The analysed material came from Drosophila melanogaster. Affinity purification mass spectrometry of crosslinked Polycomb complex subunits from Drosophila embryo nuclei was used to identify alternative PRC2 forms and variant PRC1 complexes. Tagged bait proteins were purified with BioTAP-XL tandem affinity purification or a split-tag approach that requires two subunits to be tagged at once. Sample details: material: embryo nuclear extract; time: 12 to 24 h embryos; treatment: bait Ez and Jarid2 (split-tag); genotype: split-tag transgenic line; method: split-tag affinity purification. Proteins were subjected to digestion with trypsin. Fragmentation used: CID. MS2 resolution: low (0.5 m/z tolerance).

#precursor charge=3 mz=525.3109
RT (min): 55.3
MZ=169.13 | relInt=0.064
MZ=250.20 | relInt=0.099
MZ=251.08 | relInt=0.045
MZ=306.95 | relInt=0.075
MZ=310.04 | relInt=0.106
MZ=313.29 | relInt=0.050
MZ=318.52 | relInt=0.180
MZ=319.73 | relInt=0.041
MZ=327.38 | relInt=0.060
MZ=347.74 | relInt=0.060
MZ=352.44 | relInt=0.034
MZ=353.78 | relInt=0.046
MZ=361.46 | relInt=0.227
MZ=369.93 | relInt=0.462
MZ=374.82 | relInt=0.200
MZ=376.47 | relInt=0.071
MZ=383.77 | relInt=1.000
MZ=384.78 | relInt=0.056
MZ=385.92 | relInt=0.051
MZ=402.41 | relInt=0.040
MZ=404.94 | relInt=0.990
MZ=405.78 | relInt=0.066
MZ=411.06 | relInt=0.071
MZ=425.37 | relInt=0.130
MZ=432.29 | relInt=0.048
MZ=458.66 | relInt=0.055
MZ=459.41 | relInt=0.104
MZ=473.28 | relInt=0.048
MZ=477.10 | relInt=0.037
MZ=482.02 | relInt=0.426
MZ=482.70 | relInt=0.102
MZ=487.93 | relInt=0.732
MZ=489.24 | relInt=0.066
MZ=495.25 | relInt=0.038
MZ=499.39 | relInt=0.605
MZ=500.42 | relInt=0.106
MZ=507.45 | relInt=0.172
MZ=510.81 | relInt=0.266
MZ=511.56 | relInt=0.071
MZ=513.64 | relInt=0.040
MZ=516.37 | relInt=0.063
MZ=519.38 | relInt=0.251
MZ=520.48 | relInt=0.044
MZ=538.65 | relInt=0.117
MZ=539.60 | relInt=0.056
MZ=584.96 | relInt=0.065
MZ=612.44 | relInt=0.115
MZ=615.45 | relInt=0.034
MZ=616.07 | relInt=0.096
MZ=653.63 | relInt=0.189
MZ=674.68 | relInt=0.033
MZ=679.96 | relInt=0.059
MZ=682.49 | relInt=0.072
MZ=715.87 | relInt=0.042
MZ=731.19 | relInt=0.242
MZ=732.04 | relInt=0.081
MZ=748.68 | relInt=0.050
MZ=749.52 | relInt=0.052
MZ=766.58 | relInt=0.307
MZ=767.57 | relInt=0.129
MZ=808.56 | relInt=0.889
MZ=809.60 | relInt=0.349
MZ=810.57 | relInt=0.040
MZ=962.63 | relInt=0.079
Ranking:
1. IPSRNPTPVLPGAVR (prob. 0.99)
Mods: none
Precursor error: +0.5 ppm
Cleavages seen: 8 of 14
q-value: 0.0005
Taxon: Drosophila melanogaster
Measured neutral mass: 1572.911 Da
Peak annotations:
402.41,y4
499.39,y5
250.20,y5++
612.44,y6
808.56,y8
404.94,y8++
682.49,y13++
731.19,y14++
487.93,y14+++
766.58,b7
383.77,b7++
432.29,b8++
962.63,b9
482.02,b9++
538.65,b10++
615.45,b12++
374.82,b7-H2O++
519.38,precursor-H2O+++
500.42,y5 M+1
767.57,b7 M+1
809.60,y8 M+1